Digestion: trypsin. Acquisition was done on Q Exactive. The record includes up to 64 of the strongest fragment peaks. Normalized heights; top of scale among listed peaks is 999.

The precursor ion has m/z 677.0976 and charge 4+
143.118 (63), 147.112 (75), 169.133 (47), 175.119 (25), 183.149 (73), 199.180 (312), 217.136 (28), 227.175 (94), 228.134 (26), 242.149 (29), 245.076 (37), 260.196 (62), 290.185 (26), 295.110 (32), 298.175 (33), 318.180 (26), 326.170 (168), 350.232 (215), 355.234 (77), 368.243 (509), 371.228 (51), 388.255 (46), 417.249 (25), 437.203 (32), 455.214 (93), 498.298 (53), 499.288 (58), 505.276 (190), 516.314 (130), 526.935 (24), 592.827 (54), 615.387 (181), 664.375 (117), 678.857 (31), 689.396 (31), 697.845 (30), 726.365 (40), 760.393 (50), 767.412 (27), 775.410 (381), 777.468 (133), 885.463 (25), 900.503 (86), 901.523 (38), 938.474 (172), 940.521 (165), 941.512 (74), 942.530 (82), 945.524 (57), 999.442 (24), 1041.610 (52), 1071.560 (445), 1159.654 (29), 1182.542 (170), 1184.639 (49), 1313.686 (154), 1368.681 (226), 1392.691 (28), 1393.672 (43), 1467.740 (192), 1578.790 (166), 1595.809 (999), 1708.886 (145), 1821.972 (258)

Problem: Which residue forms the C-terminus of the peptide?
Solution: K, lysine.

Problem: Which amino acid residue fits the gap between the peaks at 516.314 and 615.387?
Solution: Between the peaks lies a gap of 99.073, matching valine (V), for which the residue mass is 99.068.

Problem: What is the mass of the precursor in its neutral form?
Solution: 2704.361 Da, obtained as 4 × (m/z − 1.00728).

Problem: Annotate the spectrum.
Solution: y1 (147.11); y2 (260.20); int. PID (326.17); y3-NH3 (371.23); y3 (388.26); int. EPID (455.21); y4-H2O (498.30); y4-NH3 (499.29); y4 (516.31); b10++ (592.83); y5 (615.39); b6 (664.38); y6 (775.41); y7 (938.47); b8 (940.52); b9 (1071.56); y9 (1182.54); b10 (1184.64); b11 (1313.69); y11 (1392.69)

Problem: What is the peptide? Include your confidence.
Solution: KHGLEVIYMIEPIDEYC[+57.0215]VQQLK
Confidence: 0.99

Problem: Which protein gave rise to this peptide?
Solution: Heat shock protein HSP 90-alpha (HSP90AA1, P07900), residues 513 to 534.

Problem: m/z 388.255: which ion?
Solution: Peak m/z 388.255 -> y3: the last 3 residues (QLK), charge 1+.

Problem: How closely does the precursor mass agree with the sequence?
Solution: Theoretical m/z 677.0974; mass error +0.3 ppm.

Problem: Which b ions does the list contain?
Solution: b6, b8, b9, b10 and b11.